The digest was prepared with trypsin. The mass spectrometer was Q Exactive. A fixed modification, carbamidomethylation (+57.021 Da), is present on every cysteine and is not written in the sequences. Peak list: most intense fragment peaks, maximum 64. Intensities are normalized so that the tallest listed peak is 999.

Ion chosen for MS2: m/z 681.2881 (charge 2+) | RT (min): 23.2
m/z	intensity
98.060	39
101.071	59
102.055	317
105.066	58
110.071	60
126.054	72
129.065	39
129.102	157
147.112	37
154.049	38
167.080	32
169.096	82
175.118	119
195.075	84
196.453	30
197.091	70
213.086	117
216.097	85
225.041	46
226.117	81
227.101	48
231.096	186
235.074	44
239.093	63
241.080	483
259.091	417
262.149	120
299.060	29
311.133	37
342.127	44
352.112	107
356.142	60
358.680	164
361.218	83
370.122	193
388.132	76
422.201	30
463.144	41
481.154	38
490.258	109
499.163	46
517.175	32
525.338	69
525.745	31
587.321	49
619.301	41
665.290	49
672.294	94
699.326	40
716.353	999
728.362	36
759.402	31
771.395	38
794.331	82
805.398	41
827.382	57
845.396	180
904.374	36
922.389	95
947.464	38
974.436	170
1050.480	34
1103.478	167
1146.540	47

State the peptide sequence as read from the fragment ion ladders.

A neutral mass of 1360.562 Da follows from the precursor at m/z 681.2881 with charge 2+.

y ions read from the C-terminal end; the starting point is water plus a proton (19.018):
y1 175.118: +156.100 = R
y2 262.149: +87.031 = S
y3 361.218: +99.069 = V
y4 490.258: +129.040 = E
y5 619.301: +129.043 = E
y6 716.353: +97.052 = P
y7 845.396: +129.043 = E
y8 974.436: +129.040 = E
y9 1103.478: +129.042 = E
From the final y ion to the full peptide (MH+): 258.09 = maybe E + E

b series, read from the N-terminus, starting from a proton (1.007):
b2 259.091: +258.084 = maybe E + E
b3 388.132: +129.041 = E
b4 517.175: +129.043 = E

Sequence with mass gaps: {258.084}EEEPEEVSR.

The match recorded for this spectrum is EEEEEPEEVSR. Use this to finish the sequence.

- EE: calculated 258.085, observed 258.084
Total: 1360.563 Da calculated, 1360.562 Da from the precursor.

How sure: 99%
Ions assigned:
- 102.055: a1
- 175.118: y1
- 227.101: int(EP)
- 231.096: a2
- 241.080: b2-H2O
- 259.091: b2
- 262.149: y2
- 356.142: int(EEP)
- 358.680: y6^2+
- 361.218: y3
- 370.122: b3-H2O
- 388.132: b3
- 490.258: y4
- 499.163: b4-H2O
- 517.175: b4
- 619.301: y5
- 699.326: y6-NH3
- 716.353: y6
- 827.382: y7-H2O
- 845.396: y7
- 974.436: y8
- 1103.478: y9